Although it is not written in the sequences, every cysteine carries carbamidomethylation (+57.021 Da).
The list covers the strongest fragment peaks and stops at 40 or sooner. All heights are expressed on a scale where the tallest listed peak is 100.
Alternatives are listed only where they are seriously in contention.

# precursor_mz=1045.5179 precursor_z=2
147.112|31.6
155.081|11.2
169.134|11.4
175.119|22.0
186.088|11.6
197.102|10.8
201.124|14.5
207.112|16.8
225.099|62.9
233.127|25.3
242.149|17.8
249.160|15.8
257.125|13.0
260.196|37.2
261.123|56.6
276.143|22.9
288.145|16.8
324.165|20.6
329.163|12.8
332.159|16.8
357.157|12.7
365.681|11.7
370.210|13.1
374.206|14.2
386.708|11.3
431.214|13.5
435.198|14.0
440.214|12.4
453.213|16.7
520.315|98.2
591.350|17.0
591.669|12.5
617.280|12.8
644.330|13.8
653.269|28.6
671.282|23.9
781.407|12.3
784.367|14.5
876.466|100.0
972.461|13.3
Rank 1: HSVESMITTLDPGMAPYIK
Certainty: very high, 99%
Alternatives: none
Modified residues: none
Monoisotopic mass: 2089.0224 Da
Error: -0.6 ppm
Intensity explained: 71%
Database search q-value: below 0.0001
Protein match: Protein PRRC1 (PRRC1, Q96M27)
Location: 235-253
Precursor neutral mass: 2089.021 Da
Order not shown by the fragments: H1-S2, S5-M6, T8-D11, P12-M14, P16-Y17
Peak annotations:
147.112|31.6 = y1
155.081|11.2 = PG internal
169.134|11.4 = n/a
175.119|22.0 = n/a
186.088|11.6 = n/a
197.102|10.8 = a2
201.124|14.5 = n/a
207.112|16.8 = n/a
225.099|62.9 = b2
233.127|25.3 = PY-CO internal
242.149|17.8 = n/a
249.160|15.8 = n/a
257.125|13.0 = n/a
260.196|37.2 = y2
261.123|56.6 = PY internal
276.143|22.9 = n/a
288.145|16.8 = n/a
324.165|20.6 = b3
329.163|12.8 = n/a
332.159|16.8 = APY internal
357.157|12.7 = PGMA internal
365.681|11.7 = n/a
370.210|13.1 = n/a
374.206|14.2 = PYI internal
386.708|11.3 = n/a
431.214|13.5 = TTLD internal
435.198|14.0 = b4-H2O
440.214|12.4 = n/a
453.213|16.7 = b4
520.315|98.2 = y4
591.350|17.0 = y5
591.669|12.5 = n/a
617.280|12.8 = PGMAPY internal
644.330|13.8 = n/a
653.269|28.6 = b6-H2O
671.282|23.9 = b6
781.407|12.3 = n/a
784.367|14.5 = b7
876.466|100.0 = y8
972.461|13.3 = b18 2+

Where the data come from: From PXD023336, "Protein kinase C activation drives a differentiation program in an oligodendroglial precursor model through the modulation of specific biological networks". Sample organism: Homo sapiens. Experimental condition: strain: MO3.13 oligodendroglial cell line; material: cells; treatment: untreated control; medium: DMEM high glucose with 10% FBS. Proteins were cut into peptides with trypsin. Spectra were acquired by HCD fragmentation; the instrument was Q Exactive.